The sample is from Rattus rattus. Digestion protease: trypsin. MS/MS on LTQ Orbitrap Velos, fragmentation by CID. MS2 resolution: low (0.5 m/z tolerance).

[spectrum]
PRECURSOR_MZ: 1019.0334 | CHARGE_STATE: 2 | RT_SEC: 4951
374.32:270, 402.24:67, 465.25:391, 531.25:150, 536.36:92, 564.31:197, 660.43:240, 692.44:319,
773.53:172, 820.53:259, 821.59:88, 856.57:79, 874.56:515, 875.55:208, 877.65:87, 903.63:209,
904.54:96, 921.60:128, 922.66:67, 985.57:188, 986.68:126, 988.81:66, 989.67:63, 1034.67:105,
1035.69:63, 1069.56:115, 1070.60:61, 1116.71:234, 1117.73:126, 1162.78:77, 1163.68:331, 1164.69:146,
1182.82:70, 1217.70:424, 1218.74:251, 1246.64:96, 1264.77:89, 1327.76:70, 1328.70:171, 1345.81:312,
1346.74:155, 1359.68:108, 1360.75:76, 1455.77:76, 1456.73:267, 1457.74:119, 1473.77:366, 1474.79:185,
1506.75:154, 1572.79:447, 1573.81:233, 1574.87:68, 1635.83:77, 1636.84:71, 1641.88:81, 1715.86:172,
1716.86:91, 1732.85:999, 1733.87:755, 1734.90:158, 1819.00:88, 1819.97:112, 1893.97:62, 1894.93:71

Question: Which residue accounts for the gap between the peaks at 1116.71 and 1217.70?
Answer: Observed difference: 100.99. Matching residue: threonine (T). Residue mass: 101.05.

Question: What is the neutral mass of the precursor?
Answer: 2036.052 Da, calculated as (m/z − 1.00728) × 2.

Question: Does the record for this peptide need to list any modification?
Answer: Yes, namely an iTRAQ 8-plex tag on the N-terminus and carbamidomethylation on C1.

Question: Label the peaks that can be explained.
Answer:
- b12-NH3, 1732.85
- b12-NH3 isotope, 1733.87
- y7, 874.56
- y13, 1572.79
- y10, 1217.70
- b1, 465.25
- y12, 1473.77
- b7, 1163.68
- b3, 692.44
- y11, 1345.81
- y12-NH3, 1456.73
- b4, 820.53
- y10 isotope, 1218.74
- y5, 660.43
- y9, 1116.71
- y13 isotope, 1573.81
- b5-H2O, 903.63
- y7 isotope, 875.55
- b2, 564.31
- y8-H2O, 985.57
- y12 isotope, 1474.79
- y6, 773.53
- y11-NH3, 1328.70
- y11 isotope, 1346.74
- b10, 1506.75
- y4, 531.25
- b7 isotope, 1164.69
- b5, 921.60
- y8-H2O isotope, 986.68
- y9 isotope, 1117.73
- y12-NH3 isotope, 1457.74
- b6, 1034.67
- b8-H2O, 1246.64
- a2, 536.36
- b8, 1264.77
- b4 isotope, 821.59
- y7-H2O, 856.57
- b11, 1635.83
- y12-H2O, 1455.77
- b11 isotope, 1636.84
- y11-H2O, 1327.76
- b5 isotope, 922.66
- y3, 402.24
- b6 isotope, 1035.69

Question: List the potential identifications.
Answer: (itraq8)-C(cam)VQQTIETIEENIR - 0.99

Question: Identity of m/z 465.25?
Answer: That peak, m/z 465.25, is b1: the first residue (C), charge 1+.

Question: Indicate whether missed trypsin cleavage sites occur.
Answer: No missed sites.